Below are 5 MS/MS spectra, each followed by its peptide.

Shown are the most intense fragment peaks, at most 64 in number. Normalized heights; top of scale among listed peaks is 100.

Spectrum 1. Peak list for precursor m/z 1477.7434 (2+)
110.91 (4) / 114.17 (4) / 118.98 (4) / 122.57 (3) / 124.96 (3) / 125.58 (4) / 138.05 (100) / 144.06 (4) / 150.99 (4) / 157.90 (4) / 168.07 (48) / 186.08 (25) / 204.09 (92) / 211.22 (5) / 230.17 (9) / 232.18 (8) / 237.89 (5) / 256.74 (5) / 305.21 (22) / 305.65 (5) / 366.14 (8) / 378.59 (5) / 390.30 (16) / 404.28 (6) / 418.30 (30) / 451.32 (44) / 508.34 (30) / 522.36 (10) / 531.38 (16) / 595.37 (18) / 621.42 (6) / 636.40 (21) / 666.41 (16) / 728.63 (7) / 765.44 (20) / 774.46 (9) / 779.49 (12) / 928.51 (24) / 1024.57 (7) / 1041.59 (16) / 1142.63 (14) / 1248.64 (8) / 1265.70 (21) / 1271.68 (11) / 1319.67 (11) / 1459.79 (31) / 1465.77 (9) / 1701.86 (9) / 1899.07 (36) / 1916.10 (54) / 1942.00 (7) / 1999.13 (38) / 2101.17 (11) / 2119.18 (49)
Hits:
* [TMTpro]-ILNETLYENAK[TMTpro] with an N-glycan of about 1038 Da, composition not settled (0.90)
Ion assignments:
110.91 (4) <?> / 114.17 (4) <?> / 118.98 (4) <?> / 122.57 (3) <?> / 124.96 (3) <?> / 125.58 (4) <?> / 138.05 (100) <ox HexNAc fragment> / 144.06 (4) <ox HexNAc fragment> / 150.99 (4) <?> / 157.90 (4) <?> / 168.07 (48) <ox HexNAc-2H2O> / 186.08 (25) <ox HexNAc-H2O> / 204.09 (92) <ox HexNAc> / 211.22 (5) <?> / 230.17 (9) <?> / 232.18 (8) <?> / 237.89 (5) <?> / 256.74 (5) <?> / 305.21 (22) <intact tag> / 305.65 (5) <?> / 366.14 (8) <ox HexHexNAc> / 378.59 (5) <?> / 390.30 (16) <a1> / 404.28 (6) <?> / 418.30 (30) <b1> / 451.32 (44) <y1> / 508.34 (30) <?> / 522.36 (10) <y2> / 531.38 (16) <b2> / 595.37 (18) <?> / 621.42 (6) <?> / 636.40 (21) <y3> / 666.41 (16) <?> / 728.63 (7) <?> / 765.44 (20) <y4> / 774.46 (9) <b4> / 779.49 (12) <?> / 928.51 (24) <y5> / 1024.57 (7) <y6-NH3> / 1041.59 (16) <y6> / 1142.63 (14) <y7> / 1248.64 (8) <?> / 1265.70 (21) <?> / 1271.68 (11) <y8> / 1319.67 (11) <?> / 1459.79 (31) <?> / 1465.77 (9) <?> / 1701.86 (9) <?> / 1899.07 (36) <?> / 1916.10 (54) <Y0> / 1942.00 (7) <?> / 1999.13 (38) <?> / 2101.17 (11) <?> / 2119.18 (49) <Y1>

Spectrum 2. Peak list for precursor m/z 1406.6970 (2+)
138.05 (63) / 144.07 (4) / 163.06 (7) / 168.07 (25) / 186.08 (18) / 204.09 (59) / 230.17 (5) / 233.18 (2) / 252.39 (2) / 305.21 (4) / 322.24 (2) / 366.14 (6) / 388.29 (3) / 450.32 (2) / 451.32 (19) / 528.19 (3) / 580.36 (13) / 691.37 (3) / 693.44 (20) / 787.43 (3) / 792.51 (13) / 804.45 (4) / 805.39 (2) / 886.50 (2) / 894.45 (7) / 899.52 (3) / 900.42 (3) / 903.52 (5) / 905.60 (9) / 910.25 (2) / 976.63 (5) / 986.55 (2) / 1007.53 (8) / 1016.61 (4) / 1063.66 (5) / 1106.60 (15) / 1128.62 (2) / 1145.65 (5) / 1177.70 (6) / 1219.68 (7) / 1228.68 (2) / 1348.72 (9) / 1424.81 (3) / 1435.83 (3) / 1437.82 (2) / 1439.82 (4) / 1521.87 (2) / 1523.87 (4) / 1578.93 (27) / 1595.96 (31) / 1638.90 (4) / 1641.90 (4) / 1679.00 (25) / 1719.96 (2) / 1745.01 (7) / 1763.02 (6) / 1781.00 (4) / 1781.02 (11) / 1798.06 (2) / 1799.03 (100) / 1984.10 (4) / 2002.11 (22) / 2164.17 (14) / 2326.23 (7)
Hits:
* [TMTpro]-N[Glycan:HexNAc2Hex5]NSALVLEK[TMTpro] (0.90)
Cleavages seen: 8 of 8
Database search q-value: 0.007
Residues whose order the peaks leave open: none
Ion assignments:
138.05 (63) <ox HexNAc fragment> / 144.07 (4) <ox HexNAc fragment> / 163.06 (7) <?> / 168.07 (25) <ox HexNAc-2H2O> / 186.08 (18) <ox HexNAc-H2O> / 204.09 (59) <ox HexNAc> / 230.17 (5) <?> / 233.18 (2) <?> / 252.39 (2) <?> / 305.21 (4) <intact tag> / 322.24 (2) <?> / 366.14 (6) <ox HexHexNAc> / 388.29 (3) <?> / 450.32 (2) <?> / 451.32 (19) <y1> / 528.19 (3) <ox Hex2HexNAc> / 580.36 (13) <y2> / 691.37 (3) <b4> / 693.44 (20) <y3> / 787.43 (3) <b5-NH3> / 792.51 (13) <y4> / 804.45 (4) <b5> / 805.39 (2) <?> / 886.50 (2) <b6-NH3> / 894.45 (7) <?> / 899.52 (3) <?> / 900.42 (3) <?> / 903.52 (5) <b6> / 905.60 (9) <y5> / 910.25 (2) <?> / 976.63 (5) <y6> / 986.55 (2) <?> / 1007.53 (8) <?> / 1016.61 (4) <b7> / 1063.66 (5) <y7> / 1106.60 (15) <?> / 1128.62 (2) <b8-NH3> / 1145.65 (5) <b8> / 1177.70 (6) <y8> / 1219.68 (7) <?> / 1228.68 (2) <?> / 1348.72 (9) <?> / 1424.81 (3) <?> / 1435.83 (3) <?> / 1437.82 (2) <?> / 1439.82 (4) <?> / 1521.87 (2) <?> / 1523.87 (4) <?> / 1578.93 (27) <?> / 1595.96 (31) <Y0> / 1638.90 (4) <?> / 1641.90 (4) <?> / 1679.00 (25) <?> / 1719.96 (2) <?> / 1745.01 (7) <?> / 1763.02 (6) <?> / 1781.00 (4) <?> / 1781.02 (11) <?> / 1798.06 (2) <?> / 1799.03 (100) <Y1> / 1984.10 (4) <?> / 2002.11 (22) <Y2> / 2164.17 (14) <Y3> / 2326.23 (7) <Y4>

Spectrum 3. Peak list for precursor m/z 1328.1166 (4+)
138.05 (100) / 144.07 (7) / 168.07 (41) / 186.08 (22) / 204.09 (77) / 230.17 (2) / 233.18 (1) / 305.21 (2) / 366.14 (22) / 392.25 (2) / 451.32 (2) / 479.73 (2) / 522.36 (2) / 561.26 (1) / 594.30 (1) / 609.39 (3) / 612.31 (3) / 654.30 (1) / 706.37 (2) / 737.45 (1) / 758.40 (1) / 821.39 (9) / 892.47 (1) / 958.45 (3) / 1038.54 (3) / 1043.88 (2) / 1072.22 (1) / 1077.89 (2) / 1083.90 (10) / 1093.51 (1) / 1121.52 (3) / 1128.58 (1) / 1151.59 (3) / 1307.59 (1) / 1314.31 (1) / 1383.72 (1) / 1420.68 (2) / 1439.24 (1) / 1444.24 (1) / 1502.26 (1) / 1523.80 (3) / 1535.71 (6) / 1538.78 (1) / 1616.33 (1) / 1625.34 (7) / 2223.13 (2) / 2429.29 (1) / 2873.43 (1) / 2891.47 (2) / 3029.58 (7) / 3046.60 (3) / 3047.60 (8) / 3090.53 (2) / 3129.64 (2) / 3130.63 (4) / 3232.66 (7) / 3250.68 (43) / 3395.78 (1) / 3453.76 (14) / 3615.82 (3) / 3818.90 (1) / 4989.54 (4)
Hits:
* [TMTpro]-SGQEDHYWLDVEK[TMTpro]NQSAK[TMTpro] carrying about 2263 Da of N-glycan of unsettled composition (0.90)
Ion assignments:
138.05 (100) <ox HexNAc fragment> / 144.07 (7) <ox HexNAc fragment> / 168.07 (41) <ox HexNAc-2H2O> / 186.08 (22) <ox HexNAc-H2O> / 204.09 (77) <ox HexNAc> / 230.17 (2) <?> / 233.18 (1) <?> / 305.21 (2) <intact tag> / 366.14 (22) <ox HexHexNAc> / 392.25 (2) <b1> / 451.32 (2) <y1> / 479.73 (2) <b6++> / 522.36 (2) <y2> / 561.26 (1) <b7++> / 594.30 (1) <?> / 609.39 (3) <y3> / 612.31 (3) <?> / 654.30 (1) <b8++> / 706.37 (2) <b4> / 737.45 (1) <y4> / 758.40 (1) <?> / 821.39 (9) <b5> / 892.47 (1) <?> / 958.45 (3) <b6> / 1038.54 (3) <?> / 1043.88 (2) <?> / 1072.22 (1) <?> / 1077.89 (2) <?> / 1083.90 (10) <Y1+++> / 1093.51 (1) <a7> / 1121.52 (3) <b7> / 1128.58 (1) <?> / 1151.59 (3) <Y2+++> / 1307.59 (1) <b8> / 1314.31 (1) <?> / 1383.72 (1) <?> / 1420.68 (2) <b9> / 1439.24 (1) <?> / 1444.24 (1) <?> / 1502.26 (1) <?> / 1523.80 (3) <Y0++> / 1535.71 (6) <b10> / 1538.78 (1) <?> / 1616.33 (1) <?> / 1625.34 (7) <Y1++> / 2223.13 (2) <?> / 2429.29 (1) <?> / 2873.43 (1) <?> / 2891.47 (2) <?> / 3029.58 (7) <?> / 3046.60 (3) <Y0> / 3047.60 (8) <Y0 iso1> / 3090.53 (2) <?> / 3129.64 (2) <?> / 3130.63 (4) <?> / 3232.66 (7) <?> / 3250.68 (43) <?> / 3395.78 (1) <?> / 3453.76 (14) <?> / 3615.82 (3) <?> / 3818.90 (1) <?> / 4989.54 (4) <?>

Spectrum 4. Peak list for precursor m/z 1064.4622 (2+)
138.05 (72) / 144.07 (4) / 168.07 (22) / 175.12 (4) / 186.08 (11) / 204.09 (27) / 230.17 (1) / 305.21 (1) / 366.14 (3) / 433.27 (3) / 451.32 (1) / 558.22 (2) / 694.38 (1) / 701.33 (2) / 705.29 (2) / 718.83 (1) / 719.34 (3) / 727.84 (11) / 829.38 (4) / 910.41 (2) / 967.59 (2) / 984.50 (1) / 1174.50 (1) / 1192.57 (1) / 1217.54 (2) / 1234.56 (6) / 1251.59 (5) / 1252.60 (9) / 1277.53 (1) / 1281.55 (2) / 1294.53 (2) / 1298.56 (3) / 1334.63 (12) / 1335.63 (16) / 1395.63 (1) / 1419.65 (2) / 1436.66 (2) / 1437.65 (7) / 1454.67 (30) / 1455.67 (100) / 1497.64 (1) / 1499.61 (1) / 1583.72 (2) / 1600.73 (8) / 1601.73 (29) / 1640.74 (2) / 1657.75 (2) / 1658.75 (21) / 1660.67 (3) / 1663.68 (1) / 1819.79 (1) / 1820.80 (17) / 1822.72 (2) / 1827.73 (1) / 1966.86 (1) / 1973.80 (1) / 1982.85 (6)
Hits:
* [+304.2071]-QN[+876.3223]FSFC[+45.9877]R (0.90)
Ion assignments:
138.05 (72) <ox HexNAc fragment> / 144.07 (4) <ox HexNAc fragment> / 168.07 (22) <ox HexNAc-2H2O> / 175.12 (4) <y1> / 186.08 (11) <ox HexNAc-H2O> / 204.09 (27) <ox HexNAc> / 230.17 (1) <?> / 305.21 (1) <intact tag> / 366.14 (3) <ox HexHexNAc> / 433.27 (3) <b1> / 451.32 (1) <?> / 558.22 (2) <y4> / 694.38 (1) <b3> / 701.33 (2) <?> / 705.29 (2) <y5> / 718.83 (1) <?> / 719.34 (3) <?> / 727.84 (11) <Y1++> / 829.38 (4) <Y2++> / 910.41 (2) <Y3++> / 967.59 (2) <?> / 984.50 (1) <?> / 1174.50 (1) <?> / 1192.57 (1) <?> / 1217.54 (2) <?> / 1234.56 (6) <?> / 1251.59 (5) <Y0> / 1252.60 (9) <?> / 1277.53 (1) <?> / 1281.55 (2) <?> / 1294.53 (2) <?> / 1298.56 (3) <?> / 1334.63 (12) <?> / 1335.63 (16) <?> / 1395.63 (1) <?> / 1419.65 (2) <?> / 1436.66 (2) <?> / 1437.65 (7) <?> / 1454.67 (30) <Y1> / 1455.67 (100) <?> / 1497.64 (1) <?> / 1499.61 (1) <?> / 1583.72 (2) <?> / 1600.73 (8) <Y1+Fuc> / 1601.73 (29) <?> / 1640.74 (2) <?> / 1657.75 (2) <Y2> / 1658.75 (21) <?> / 1660.67 (3) <?> / 1663.68 (1) <?> / 1819.79 (1) <Y3> / 1820.80 (17) <?> / 1822.72 (2) <?> / 1827.73 (1) <?> / 1966.86 (1) <?> / 1973.80 (1) <?> / 1982.85 (6) <?>

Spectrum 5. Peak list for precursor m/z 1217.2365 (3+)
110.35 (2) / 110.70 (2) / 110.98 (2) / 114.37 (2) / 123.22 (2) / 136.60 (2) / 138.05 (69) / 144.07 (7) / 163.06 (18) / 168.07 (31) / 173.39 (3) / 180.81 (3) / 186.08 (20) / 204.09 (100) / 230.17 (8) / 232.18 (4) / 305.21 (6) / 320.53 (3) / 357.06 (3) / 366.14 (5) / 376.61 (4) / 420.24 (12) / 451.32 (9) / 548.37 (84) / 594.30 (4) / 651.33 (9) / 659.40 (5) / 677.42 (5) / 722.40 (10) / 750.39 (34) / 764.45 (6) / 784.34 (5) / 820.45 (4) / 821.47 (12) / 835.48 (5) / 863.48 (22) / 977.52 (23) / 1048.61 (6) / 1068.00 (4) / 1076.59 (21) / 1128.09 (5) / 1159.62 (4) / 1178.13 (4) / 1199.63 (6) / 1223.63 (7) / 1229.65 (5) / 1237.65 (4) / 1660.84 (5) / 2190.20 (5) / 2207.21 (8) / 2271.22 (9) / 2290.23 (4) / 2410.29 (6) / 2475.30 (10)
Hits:
* [TMTpro]-DSSGVINVM[Oxidation]LN[Glycan:HexNAc2Hex6]GSEPK[TMTpro] (0.90)
Cleavages seen: 13 of 15
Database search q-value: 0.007
Residues whose order the peaks leave open: L10-N11
Ion assignments:
110.35 (2) <?> / 110.70 (2) <?> / 110.98 (2) <?> / 114.37 (2) <?> / 123.22 (2) <?> / 136.60 (2) <?> / 138.05 (69) <ox HexNAc fragment> / 144.07 (7) <ox HexNAc fragment> / 163.06 (18) <?> / 168.07 (31) <ox HexNAc-2H2O> / 173.39 (3) <?> / 180.81 (3) <?> / 186.08 (20) <ox HexNAc-H2O> / 204.09 (100) <ox HexNAc> / 230.17 (8) <?> / 232.18 (4) <?> / 305.21 (6) <intact tag> / 320.53 (3) <?> / 357.06 (3) <?> / 366.14 (5) <ox HexHexNAc> / 376.61 (4) <?> / 420.24 (12) <b1> / 451.32 (9) <y1> / 548.37 (84) <y2> / 594.30 (4) <b3> / 651.33 (9) <b4> / 659.40 (5) <y3-H2O> / 677.42 (5) <y3> / 722.40 (10) <a5> / 750.39 (34) <b5> / 764.45 (6) <y4> / 784.34 (5) <?> / 820.45 (4) <?> / 821.47 (12) <y5> / 835.48 (5) <?> / 863.48 (22) <b6> / 977.52 (23) <b7> / 1048.61 (6) <?> / 1068.00 (4) <?> / 1076.59 (21) <b8> / 1128.09 (5) <?> / 1159.62 (4) <b9-CH4SO> / 1178.13 (4) <?> / 1199.63 (6) <?> / 1223.63 (7) <b9> / 1229.65 (5) <?> / 1237.65 (4) <Y1++> / 1660.84 (5) <?> / 2190.20 (5) <?> / 2207.21 (8) <?> / 2271.22 (9) <Y0> / 2290.23 (4) <?> / 2410.29 (6) <?> / 2475.30 (10) <?>

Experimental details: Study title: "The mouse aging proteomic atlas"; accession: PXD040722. Biological source: Mus musculus. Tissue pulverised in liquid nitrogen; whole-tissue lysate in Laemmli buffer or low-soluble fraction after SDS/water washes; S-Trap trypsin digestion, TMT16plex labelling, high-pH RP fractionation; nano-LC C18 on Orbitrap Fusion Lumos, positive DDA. Proteolysis was carried out with trypsin. Instrument: Orbitrap Fusion Lumos.